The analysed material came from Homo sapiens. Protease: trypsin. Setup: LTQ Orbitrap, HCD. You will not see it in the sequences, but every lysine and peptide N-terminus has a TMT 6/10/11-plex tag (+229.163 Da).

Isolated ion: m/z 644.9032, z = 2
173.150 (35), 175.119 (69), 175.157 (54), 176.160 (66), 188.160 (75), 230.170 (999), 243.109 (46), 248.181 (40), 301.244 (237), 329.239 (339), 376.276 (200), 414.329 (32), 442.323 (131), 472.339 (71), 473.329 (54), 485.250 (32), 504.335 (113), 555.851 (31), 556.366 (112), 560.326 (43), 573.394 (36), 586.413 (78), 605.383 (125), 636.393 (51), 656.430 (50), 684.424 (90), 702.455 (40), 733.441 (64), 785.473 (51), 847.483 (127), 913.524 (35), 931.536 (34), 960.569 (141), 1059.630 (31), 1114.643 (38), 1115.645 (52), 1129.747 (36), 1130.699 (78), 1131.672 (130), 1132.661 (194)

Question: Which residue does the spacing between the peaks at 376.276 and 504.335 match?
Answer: The residue mass of glutamine (Q) is 128.059, which matches the gap of 128.059.

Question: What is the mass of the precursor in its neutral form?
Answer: The m/z less the proton mass (1.00728), all multiplied by 2, is 1287.792 Da.

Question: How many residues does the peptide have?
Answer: Residues: 7.

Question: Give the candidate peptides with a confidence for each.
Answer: VINQTQK
Confidence in the match: 0.99

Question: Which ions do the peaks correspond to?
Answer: cleaved tag at 230.170, NQ internal at 243.109, a1 at 301.244, b1 at 329.239, y1 at 376.276, a2 at 414.329, b2 at 442.323, y2 at 504.335, b3 at 556.366, y3 at 605.383, precursor-NH3²⁺ at 636.393, a4 at 656.430, b4 at 684.424, y4 at 733.441, b5 at 785.473, y5 at 847.483, b6 at 913.524, y6 at 960.569